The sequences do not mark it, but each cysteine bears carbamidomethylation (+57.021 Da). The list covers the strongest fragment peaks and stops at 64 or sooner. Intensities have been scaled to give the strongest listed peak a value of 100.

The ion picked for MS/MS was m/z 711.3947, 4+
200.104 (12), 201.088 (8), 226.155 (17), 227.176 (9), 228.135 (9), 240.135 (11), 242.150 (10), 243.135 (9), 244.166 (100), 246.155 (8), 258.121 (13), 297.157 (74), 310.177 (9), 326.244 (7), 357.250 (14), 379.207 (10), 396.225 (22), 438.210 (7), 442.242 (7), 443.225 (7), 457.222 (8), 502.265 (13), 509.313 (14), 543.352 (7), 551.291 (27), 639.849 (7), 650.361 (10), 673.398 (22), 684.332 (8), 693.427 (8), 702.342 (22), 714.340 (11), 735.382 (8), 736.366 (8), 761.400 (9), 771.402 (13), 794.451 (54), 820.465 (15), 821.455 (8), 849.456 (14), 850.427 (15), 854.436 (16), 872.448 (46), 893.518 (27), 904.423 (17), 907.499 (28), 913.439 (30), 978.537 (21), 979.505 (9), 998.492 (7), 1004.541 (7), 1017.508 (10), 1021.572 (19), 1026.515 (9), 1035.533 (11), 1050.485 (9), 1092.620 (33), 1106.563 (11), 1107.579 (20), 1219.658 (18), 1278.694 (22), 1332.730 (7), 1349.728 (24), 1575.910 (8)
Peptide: AVAEKNSATPAQVLLAWAQVGGHSVIPK
Estimated confidence: 90%
Also possible: none found
Modified residues: none
Molecular formula: C128H208N36O37
Intensity explained: 51%
Backbone bonds with an ion: 13 of 27
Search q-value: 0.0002
Order taken from the database: A1-A3, E4-A8, P10-V13, G21-H23, S24-V25, P27-K28
Identified fragments:
226.155  y2-H2O
242.150  b3
244.166  y2
297.157  int. PAQ
326.244  int. VLL
357.250  y3
396.225  int. PAQV
442.242  int. LAWA
443.225  int. AEKN
457.222  int. AWAQ
543.352  y5
639.849  y12++
771.402  b8
794.451  y8
854.436  b9-H2O
872.448  b9
893.518  y9
1004.541  y10-NH3
1021.572  y10
1092.620  y11
1278.694  y12
1349.728  y13
1575.910  y15

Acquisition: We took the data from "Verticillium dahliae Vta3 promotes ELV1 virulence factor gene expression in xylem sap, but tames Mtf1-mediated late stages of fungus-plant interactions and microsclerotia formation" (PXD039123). The sample analysed here came from Verticillium dahliae JR2. The study examines how the transcription factor Vta3 of the tomato wilt fungus Verticillium dahliae controls virulence genes and the regulator Mtf1. For proteomics, GFP-Trap pull-downs from the wild type, a free-GFP strain and a Vta3-GFP strain tested whether Mtf1 co-purifies with Vta3. Recorded for this sample: strain: JR2; material: mycelium; medium: potato dextrose medium; time: 5 days growth; extract: GFP-Trap pull-down eluate. Cleavage enzyme: trypsin. What were the spectra measured on? Q Exactive HF. Note that fragments of known charge are reported as if singly charged.